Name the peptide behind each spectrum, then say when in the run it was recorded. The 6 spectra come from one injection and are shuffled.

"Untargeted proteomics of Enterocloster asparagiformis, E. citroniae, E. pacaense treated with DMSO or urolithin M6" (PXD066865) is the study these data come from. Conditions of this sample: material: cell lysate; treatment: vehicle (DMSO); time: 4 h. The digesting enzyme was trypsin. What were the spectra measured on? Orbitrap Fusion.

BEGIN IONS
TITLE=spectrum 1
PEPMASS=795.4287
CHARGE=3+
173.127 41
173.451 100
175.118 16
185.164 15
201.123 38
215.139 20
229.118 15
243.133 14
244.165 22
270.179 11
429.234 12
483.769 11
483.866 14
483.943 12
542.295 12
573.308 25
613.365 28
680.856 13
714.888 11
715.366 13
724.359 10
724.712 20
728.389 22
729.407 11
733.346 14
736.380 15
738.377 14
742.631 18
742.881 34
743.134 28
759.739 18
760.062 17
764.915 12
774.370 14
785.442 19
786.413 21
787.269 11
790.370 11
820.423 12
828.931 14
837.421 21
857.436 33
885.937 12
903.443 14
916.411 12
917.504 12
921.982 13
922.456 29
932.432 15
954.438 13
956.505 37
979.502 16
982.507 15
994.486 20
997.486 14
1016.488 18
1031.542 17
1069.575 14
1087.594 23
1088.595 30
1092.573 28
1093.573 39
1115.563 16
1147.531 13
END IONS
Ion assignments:
y1: 175.118
y5: 613.365
y7: 857.436
y8: 956.505
y9: 1069.575
y15 2+: 921.982
y18 2+: 1092.573
b2: 201.123
b4: 429.234
b6: 728.389
b12 2+: 714.888
b14 2+: 828.931
b14-NH3 2+: 820.423
b17-H2O 2+: 982.507
a2: 173.127
Putative IDs:
1. TVIDIWKDTDKIVEDLPVER (almost certain, 99%)
Elution time: 133.9 minutes

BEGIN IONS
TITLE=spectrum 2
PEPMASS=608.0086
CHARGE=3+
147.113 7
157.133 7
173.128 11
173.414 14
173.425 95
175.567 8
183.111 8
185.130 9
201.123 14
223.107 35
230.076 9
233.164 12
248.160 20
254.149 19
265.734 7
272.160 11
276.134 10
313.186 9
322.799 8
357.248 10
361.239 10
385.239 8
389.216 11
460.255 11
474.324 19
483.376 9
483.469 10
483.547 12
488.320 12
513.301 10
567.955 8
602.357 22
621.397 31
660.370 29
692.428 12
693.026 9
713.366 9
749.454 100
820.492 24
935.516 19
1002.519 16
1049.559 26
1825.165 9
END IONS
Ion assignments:
y1: 147.113
y2: 248.160
y3: 361.239
y4: 474.324
y5: 621.397
y6: 692.428
y7: 749.454
y8: 820.492
y9: 935.516
y10: 1049.559
b2: 201.123
b3: 272.160
b4: 385.239
b5: 513.301
b6: 660.370
b9: 1002.519
b2-H2O: 183.111
b3-H2O: 254.149
a2: 173.128
a4: 357.248
internal-AI-CO: 157.133
internal-AI: 185.130
internal-ND: 230.076
internal-QF: 276.134
internal-AIQ: 313.186
internal-IQF: 389.216
internal-AIQF: 460.255
Putative IDs:
1. VTAIQFLNDAGAFLITK (almost certain, 99%)
Elution time: 156.4 minutes

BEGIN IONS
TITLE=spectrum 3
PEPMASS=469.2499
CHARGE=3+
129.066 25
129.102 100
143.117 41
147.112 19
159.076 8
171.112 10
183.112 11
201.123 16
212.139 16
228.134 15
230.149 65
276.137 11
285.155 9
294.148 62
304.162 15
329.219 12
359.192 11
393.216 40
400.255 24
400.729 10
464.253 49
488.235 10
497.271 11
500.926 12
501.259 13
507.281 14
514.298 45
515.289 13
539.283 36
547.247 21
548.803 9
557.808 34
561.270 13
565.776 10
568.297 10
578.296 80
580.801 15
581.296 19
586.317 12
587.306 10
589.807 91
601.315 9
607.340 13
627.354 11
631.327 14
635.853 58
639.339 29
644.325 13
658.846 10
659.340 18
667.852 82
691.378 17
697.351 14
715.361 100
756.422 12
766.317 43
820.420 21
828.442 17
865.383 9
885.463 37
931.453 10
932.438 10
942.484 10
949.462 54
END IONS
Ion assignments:
y1: 147.112
y2: 294.148
y3: 393.216
y4: 464.253
y5: 578.296
y6: 691.378
y7: 820.420
y8: 949.462
y9 2+: 539.283
y10 2+: 589.807
y11 2+: 639.339
y12 2+: 667.852
b2: 129.066
b3: 228.134
b6: 586.317
b7: 715.361
b8: 828.442
b9: 942.484
y1-H2O: 129.102
y2-CH4SO: 230.149
y2-H2O: 276.137
y3-CH4SO: 329.219
y4-CH4SO: 400.255
y5-CH4SO: 514.298
y5-NH3: 561.270
y7-CH4SO: 756.422
y8-CH4SO: 885.463
y8-H2O: 931.453
y8-NH3: 932.438
y9-CH4SO 2+: 507.281
y10-CH4SO 2+: 557.808
y10-H2O 2+: 580.801
y10-NH3 2+: 581.296
y11-CH4SO 2+: 607.340
y12-CH4SO 2+: 635.853
y12-H2O 2+: 658.846
y12-NH3 2+: 659.340
b7-H2O: 697.351
internal-AV-CO: 143.117
internal-AV: 171.112
internal-VT-H2O: 183.112
internal-VT: 201.123
internal-NAV: 285.155
internal-TKE: 359.192
internal-TKEE: 488.235
Putative IDs:
1. AGVTKEEINAVM[+15.9949]K (almost certain, 99%)
Elution time: 49.9 minutes

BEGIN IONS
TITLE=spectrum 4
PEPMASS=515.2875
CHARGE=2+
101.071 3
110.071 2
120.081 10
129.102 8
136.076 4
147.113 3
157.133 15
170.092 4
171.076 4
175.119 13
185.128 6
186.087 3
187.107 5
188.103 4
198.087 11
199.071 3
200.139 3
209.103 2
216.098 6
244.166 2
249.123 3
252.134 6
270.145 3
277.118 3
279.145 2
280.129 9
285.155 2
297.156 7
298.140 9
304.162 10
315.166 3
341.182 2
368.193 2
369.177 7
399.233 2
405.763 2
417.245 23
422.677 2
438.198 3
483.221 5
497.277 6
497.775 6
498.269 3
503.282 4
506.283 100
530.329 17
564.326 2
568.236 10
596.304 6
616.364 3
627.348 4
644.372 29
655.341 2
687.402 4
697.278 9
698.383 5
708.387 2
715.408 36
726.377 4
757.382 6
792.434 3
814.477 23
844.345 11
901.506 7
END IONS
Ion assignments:
y1: 175.119
y2: 304.162
y3: 417.245
y4: 530.329
y5: 644.372
y6: 715.408
y7: 814.477
y8: 901.506
b2: 216.098
b3: 315.166
y3-H2O: 399.233
y5-NH3: 627.348
y6-NH3: 698.383
b2-H2O: 198.087
b2-NH3: 199.071
b3-H2O: 297.156
b3-NH3: 298.140
b4-H2O: 368.193
b4-NH3: 369.177
b5-NH3: 483.221
b6-NH3: 596.304
a1: 101.071
a2: 188.103
parent-H2O 2+: 506.283
internal-AN: 186.087
internal-SV: 187.107
internal-VAN: 285.155
Putative IDs:
1. QSVANILER (almost certain, 99%)
Likely co-fragmented peptide: KGNVTAADVAIADAVK (3+, m/z 514.95): y1 147.113, y5 503.282, y6 616.364, y7 687.402, b8 757.382
Elution time: 76.3 minutes

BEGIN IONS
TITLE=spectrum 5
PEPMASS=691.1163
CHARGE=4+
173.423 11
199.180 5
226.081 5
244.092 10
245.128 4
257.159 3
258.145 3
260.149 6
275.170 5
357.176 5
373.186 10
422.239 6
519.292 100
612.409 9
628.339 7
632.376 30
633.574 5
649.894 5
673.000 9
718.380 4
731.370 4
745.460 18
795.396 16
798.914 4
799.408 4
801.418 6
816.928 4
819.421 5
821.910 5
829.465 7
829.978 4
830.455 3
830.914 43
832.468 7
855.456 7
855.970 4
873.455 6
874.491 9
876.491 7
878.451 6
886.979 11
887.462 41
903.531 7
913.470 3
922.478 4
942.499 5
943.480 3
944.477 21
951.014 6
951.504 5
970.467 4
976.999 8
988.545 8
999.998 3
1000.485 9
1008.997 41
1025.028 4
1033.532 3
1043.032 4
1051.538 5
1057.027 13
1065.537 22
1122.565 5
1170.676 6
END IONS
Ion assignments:
y2: 275.170
y3: 422.239
y4: 519.292
y4 2+: 260.149
y5: 632.376
y6: 745.460
y8: 988.545
y15 2+: 922.478
y22 3+: 878.451
b6: 718.380
b7: 819.421
b13 2+: 795.396
b14 2+: 830.914
b15 2+: 887.462
b16 2+: 944.477
b17 2+: 1008.997
b17 3+: 673.000
b18 2+: 1065.537
y2-H2O: 257.159
y2-NH3: 258.145
y15-H2O 2+: 913.470
b7-H2O: 801.418
b14-H2O 2+: 821.910
b17-H2O 2+: 999.998
b17-NH3 2+: 1000.485
b18-NH3 2+: 1057.027
internal-NE-H2O: 226.081
internal-NE: 244.092
internal-PF: 245.128
internal-VEQ: 357.176
internal-PFQ: 373.186
Putative IDs:
1. KM[+15.9949]ILSETVEQREEALNELIPFQK (almost certain, 99%)
Elution time: 115.6 minutes

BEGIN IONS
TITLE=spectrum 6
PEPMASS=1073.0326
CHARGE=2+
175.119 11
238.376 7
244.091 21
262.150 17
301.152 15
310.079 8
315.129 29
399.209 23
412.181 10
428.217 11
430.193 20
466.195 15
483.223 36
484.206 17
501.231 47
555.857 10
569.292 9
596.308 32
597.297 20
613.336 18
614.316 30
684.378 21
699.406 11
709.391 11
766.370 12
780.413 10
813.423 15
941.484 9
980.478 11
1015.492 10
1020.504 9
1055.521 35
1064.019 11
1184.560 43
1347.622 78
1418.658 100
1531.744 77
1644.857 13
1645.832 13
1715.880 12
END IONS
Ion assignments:
y1: 175.119
y2: 262.150
y3: 399.209
y5: 613.336
y6: 684.378
y7: 813.423
y8: 941.484
y9: 1055.521
y10: 1184.560
y11: 1347.622
y12: 1418.658
y13: 1531.744
y13 2+: 766.370
y14: 1644.857
y15: 1715.880
b3: 301.152
b4: 430.193
b5: 501.231
b6: 614.316
y18-H2O 2+: 1020.504
b4-H2O: 412.181
b5-H2O: 483.223
b5-NH3: 484.206
b6-H2O: 596.308
b6-NH3: 597.297
b7-H2O: 709.391
b8-H2O: 780.413
parent-H2O 2+: 1064.019
internal-NE: 244.091
internal-NEA: 315.129
internal-NEAI: 428.217
Putative IDs:
1. SVNEAILAYENQEATLHSR (almost certain, 99%)
Elution time: 93.4 minutes